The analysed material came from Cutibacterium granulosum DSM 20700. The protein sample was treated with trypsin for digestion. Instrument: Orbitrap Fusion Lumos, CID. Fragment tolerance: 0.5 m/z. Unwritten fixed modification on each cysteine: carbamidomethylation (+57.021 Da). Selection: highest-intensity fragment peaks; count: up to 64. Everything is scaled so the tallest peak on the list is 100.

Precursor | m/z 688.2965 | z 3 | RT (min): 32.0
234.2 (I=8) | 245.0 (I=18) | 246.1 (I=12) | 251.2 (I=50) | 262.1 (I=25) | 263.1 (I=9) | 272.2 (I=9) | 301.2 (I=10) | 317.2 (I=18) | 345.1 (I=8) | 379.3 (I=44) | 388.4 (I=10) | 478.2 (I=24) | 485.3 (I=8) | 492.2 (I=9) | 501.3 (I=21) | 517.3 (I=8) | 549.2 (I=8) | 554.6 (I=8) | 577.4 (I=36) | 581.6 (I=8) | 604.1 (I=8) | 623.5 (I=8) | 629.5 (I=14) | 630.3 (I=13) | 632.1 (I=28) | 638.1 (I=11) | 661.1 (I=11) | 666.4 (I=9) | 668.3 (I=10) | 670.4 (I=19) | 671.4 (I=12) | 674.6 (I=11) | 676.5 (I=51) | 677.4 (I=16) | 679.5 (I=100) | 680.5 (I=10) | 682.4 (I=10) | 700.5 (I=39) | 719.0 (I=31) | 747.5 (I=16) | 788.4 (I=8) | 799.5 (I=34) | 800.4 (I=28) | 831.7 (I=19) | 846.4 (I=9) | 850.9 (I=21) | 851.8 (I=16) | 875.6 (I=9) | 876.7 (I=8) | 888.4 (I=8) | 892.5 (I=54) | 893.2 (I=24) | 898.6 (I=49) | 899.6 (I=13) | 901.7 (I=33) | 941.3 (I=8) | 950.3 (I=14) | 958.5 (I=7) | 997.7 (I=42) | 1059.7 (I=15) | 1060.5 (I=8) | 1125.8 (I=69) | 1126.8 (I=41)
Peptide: M(ox)NTTYTITGMTCEHCVK
Confidence: 0.99
PTMs: oxidation on M1 | Calculated mass: 2061.8628 Da | Explained intensity: 14% | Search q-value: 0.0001 | Observed mass: 2061.868 Da | Stretches of unproven order: T4-Y5, I7-E13, H14-K17
Interpreted peaks: y15 2+ at 901.7; y12 2+ at 719.0; b2 at 262.1; y14 2+ at 850.9; b2-NH3 at 245.0; parent-H2O 3+ at 682.4; y11 2+ at 668.3; y4 2+ at 272.2; a2 at 234.2; b3-H2O at 345.1; y16 2+ at 958.5